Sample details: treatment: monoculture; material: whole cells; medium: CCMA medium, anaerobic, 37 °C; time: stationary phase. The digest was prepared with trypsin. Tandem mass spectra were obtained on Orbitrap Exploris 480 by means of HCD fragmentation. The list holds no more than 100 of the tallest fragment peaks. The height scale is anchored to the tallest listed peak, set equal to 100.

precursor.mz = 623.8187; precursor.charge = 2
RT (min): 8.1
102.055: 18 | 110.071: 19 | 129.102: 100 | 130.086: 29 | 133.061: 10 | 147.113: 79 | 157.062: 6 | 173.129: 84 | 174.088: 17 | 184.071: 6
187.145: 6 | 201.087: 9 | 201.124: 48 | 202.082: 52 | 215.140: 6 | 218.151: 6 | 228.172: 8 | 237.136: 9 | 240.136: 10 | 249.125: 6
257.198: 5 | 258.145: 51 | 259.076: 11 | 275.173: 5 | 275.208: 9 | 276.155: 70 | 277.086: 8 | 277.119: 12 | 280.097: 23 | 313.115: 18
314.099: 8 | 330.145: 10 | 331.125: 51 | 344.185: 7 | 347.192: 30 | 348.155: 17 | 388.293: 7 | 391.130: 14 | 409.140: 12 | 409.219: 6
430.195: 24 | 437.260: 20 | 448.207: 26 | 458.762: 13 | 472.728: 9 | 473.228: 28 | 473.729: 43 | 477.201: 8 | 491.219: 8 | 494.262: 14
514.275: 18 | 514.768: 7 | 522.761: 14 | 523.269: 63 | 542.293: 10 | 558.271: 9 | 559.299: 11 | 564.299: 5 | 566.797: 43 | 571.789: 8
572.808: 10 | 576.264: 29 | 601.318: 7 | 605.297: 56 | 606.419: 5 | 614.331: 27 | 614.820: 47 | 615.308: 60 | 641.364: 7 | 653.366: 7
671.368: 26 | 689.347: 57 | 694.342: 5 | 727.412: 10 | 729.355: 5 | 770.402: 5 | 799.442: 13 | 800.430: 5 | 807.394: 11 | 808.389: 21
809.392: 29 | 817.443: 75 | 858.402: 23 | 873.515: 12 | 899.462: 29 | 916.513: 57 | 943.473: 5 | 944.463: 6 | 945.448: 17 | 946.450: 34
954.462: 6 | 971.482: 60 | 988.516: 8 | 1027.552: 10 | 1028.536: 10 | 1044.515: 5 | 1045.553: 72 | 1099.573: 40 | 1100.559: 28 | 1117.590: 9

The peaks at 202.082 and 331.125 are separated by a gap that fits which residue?
The peaks are 129.043 apart, matching glutamate (E) with residue mass 129.043.

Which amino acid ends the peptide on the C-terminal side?
K, lysine.

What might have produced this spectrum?
NSEVKIQGDEK
Confidence: very strong, 99%

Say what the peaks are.
y1-H2O = 129.102, y1 = 147.113, y7 = 817.443, y9 = 1045.553, y2 = 276.155, precursor-NH3++ = 615.308, b9 = 971.482, y8 = 916.513, y6 = 689.347, b2 = 202.082, y2-H2O = 258.145, b3 = 331.125, y10++ = 566.797, y5 = 576.264, y1-NH3 = 130.086, y4 = 448.207, b6 = 671.368, b4 = 430.195, b3-H2O = 313.115, y9-H2O++ = 514.275, immonium E = 102.055, a2 = 174.088, y8++ = 458.762, y9-NH3 = 1028.536, y9-H2O = 1027.552, b3-NH3 = 314.099, int(VK) = 228.172, y9-NH3++ = 514.768, b6-H2O = 653.366, b2-H2O = 184.071, b9-NH3 = 954.462
Likely interfering peptide: TVGDAREELKK, charge 2, m/z 623.35; its peaks: b2 = 201.124, y2 = 275.208, y3 = 388.293, b7 = 729.355, b8 = 858.402, y7 = 873.515, b10 = 1099.573